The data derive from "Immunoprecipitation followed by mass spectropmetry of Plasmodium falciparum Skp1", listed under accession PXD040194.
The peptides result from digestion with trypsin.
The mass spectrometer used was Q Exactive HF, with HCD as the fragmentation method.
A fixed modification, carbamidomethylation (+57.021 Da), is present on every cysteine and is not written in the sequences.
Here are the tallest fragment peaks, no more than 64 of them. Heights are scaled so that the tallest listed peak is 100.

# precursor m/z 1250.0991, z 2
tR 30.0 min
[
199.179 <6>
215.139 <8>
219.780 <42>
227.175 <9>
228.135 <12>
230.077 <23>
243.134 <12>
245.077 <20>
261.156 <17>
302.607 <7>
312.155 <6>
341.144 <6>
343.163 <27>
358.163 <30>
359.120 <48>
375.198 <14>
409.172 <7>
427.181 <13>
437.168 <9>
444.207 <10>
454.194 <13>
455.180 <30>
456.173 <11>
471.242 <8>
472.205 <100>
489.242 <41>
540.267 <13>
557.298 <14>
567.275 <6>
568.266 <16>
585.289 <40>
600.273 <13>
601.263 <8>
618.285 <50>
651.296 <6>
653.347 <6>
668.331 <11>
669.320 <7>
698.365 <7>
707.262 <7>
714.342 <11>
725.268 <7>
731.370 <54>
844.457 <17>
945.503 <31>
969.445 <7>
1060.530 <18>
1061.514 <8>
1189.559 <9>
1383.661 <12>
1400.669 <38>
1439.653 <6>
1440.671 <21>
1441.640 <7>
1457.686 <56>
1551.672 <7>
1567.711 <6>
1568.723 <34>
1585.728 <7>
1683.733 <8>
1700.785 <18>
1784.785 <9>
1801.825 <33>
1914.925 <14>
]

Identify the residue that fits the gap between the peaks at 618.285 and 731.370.
The observed gap, 113.085, agrees with the residue mass of leucine or isoleucine (L/I), 113.084.

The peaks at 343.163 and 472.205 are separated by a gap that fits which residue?
Difference 129.042, in line with glutamate (E) (residue mass 129.043).

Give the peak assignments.
199.179 is LL-CO internal, 215.139 is LT internal, 227.175 is LL internal, 228.135 is b2, 230.077 is ND internal, 243.134 is EL internal, 245.077 is DE internal, 261.156 is y2, 341.144 is PNE internal, 343.163 is b3, 358.163 is DEL internal, 359.120 is NDE internal, 375.198 is y3, 444.207 is a4, 454.194 is b4-H2O, 455.180 is b4-NH3, 456.173 is PNED internal, 472.205 is b4, 489.242 is y4, 557.298 is a5, 567.275 is b5-H2O, 568.266 is b5-NH3, 585.289 is b5, 600.273 is y5-H2O, 601.263 is y5-NH3, 618.285 is y5, 698.365 is b6, 714.342 is y6-NH3, 731.370 is y6, 844.457 is y7, 945.503 is y8, 1060.530 is y9, 1189.559 is y10, 1383.661 is y12-NH3, 1400.669 is y12, 1439.653 is b13, 1440.671 is y13-NH3, 1457.686 is y13, 1567.711 is y14-H2O, 1568.723 is y14-NH3, 1585.728 is y14, 1683.733 is y15-NH3, 1700.785 is y15, 1784.785 is y16-NH3, 1801.825 is y16, 1914.925 is y17

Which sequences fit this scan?
INDELLTDQGPNEDTLLENNNK (99%)